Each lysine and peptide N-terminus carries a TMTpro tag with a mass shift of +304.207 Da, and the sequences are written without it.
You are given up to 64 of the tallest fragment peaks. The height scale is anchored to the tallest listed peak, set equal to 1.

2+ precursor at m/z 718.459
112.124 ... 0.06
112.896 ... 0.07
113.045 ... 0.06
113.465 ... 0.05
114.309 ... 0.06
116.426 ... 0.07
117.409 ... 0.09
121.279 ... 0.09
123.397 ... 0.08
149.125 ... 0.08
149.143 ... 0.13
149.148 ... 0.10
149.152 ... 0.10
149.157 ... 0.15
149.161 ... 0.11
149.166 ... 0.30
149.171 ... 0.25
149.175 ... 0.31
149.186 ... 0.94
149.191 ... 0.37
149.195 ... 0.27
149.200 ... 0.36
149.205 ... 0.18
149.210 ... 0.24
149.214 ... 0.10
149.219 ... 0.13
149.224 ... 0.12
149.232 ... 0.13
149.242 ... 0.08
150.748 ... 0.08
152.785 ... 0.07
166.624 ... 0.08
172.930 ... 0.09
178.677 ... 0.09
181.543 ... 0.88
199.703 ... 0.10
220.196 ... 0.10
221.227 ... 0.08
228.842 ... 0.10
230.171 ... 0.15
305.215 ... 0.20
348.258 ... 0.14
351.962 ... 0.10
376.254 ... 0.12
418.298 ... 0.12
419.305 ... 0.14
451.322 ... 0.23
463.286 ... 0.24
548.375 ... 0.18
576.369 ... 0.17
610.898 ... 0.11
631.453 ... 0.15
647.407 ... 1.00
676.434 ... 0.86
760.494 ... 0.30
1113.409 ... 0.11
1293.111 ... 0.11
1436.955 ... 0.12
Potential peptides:
#1 ASLALPQK (prob. 0.98)
Calculated mass: 1434.9055 Da
Cleavages seen: 6 of 7
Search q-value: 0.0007
From protein: Treacle protein (Tcof1, O08784)
Protein positions: 505-512
Neutral mass: 1434.903 Da
Peak annotations: 647.407 (b4) | 676.434 (y3) | 760.494 (b5) | 463.286 (b2) | 451.322 (y1) | 305.215 (whole tag) | 548.375 (a3) | 576.369 (b3) | 348.258 (a1) | 376.254 (b1)

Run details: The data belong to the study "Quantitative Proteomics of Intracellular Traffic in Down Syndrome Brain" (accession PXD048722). The specimen is from Mus musculus. Sample details: strain: Ts65Dn x B6C3F1 offspring; material: cerebral cortex synaptic fraction; extract: Triton-insoluble synaptic fraction. Digestion enzyme: trypsin. MS/MS acquired on Orbitrap Fusion.